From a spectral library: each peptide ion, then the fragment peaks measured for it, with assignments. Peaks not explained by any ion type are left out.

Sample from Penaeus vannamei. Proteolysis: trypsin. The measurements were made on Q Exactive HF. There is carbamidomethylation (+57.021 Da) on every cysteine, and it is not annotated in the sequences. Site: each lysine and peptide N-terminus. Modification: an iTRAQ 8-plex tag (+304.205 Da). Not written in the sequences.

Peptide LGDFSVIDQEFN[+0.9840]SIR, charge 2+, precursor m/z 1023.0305
1670.8284 | 3 b_12; 1627.7651 | 11 y_14; 1455.7146 | 10 y_12
1408.7271 | 3 b_10; 1308.6438 | 4 y_11; 1151.6262 | 10 b_8
1122.5396 | 5 y_9; 1036.6057 | 5 b_7; 1014.5264 | 5 prec-NH3 2+
1014.0239 | 3 prec-H2O 2+; 1009.4516 | 6 y_8; 923.5138 | 7 b_6
905.5052 | 4 b_6-H2O; 894.4311 | 24 y_7; 877.4041 | 5 y_7-NH3
876.4116 | 3 y_7-H2O; 824.4448 | 9 b_5; 806.4339 | 3 b_5-H2O
737.4105 | 7 b_4; 709.4175 | 3 a_4; 637.3311 | 9 y_5
590.3427 | 29 b_3; 490.2622 | 18 y_4; 475.3172 | 8 b_2
473.2370 | 5 y_4-NH3; 472.2548 | 3 y_4-H2O; 418.2941 | 36 b_1
390.2995 | 7 a_1; 375.2346 | 100 y_3; 357.2243 | 2 y_3-H2O
357.1752 | 3 int IDQ; 288.2032 | 3 y_2; 277.1180 | 3 int EF
271.1774 | 3 y_2-NH3; 244.0918 | 2 int DQ; 229.1180 | 3 int ID
201.1231 | 4 int SI; 175.1196 | 22 y_1; 173.1283 | 4 int SI-CO
158.0929 | 2 y_1-NH3
Confidence in the match: 99%

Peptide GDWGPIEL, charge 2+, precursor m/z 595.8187
1059.5343 | 4 b_7; 930.4907 | 12 b_6; 902.4995 | 17 a_6
817.4061 | 7 b_5; 720.3560 | 100 b_4; 702.3467 | 5 b_4-H2O
663.3321 | 12 b_3; 635.3423 | 4 a_3; 477.2546 | 36 b_2
471.2786 | 3 y_4; 397.2057 | 2 int GPIE; 362.2292 | 6 b_1
340.1865 | 8 int PIE; 268.1658 | 2 int GPI; 261.1439 | 4 y_2
243.1337 | 57 y_2-H2O; 159.0910 | 4 imm W; 132.1020 | 18 y_1
102.0553 | 11 imm E
Confidence in the match: 99%

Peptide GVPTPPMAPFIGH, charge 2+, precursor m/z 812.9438
1300.6949 | 6 b_10 M+1; 1299.7021 | 5 b_10; 1164.5878 | 9 y_11
1055.5779 | 29 b_8; 984.5562 | 10 b_7; 966.4857 | 29 y_9
869.4294 | 6 y_8; 659.3986 | 35 b_4; 595.2908 | 11 int PTPPMA
570.3023 | 43 y_5; 461.2994 | 100 b_2; 433.3058 | 52 a_2
415.2316 | 9 int PFIG; 397.1891 | 25 int PPMA; 362.2309 | 69 b_1
326.1845 | 22 y_3; 245.1279 | 20 int PF; 217.1337 | 19 int PF-CO
213.0982 | 87 y_2; 199.1071 | 10 int PT; 195.0884 | 15 y_2-H2O
169.0973 | 5 int AP; 156.0765 | 95 y_1; 110.0714 | 68 imm H
Confidence in the match: 99%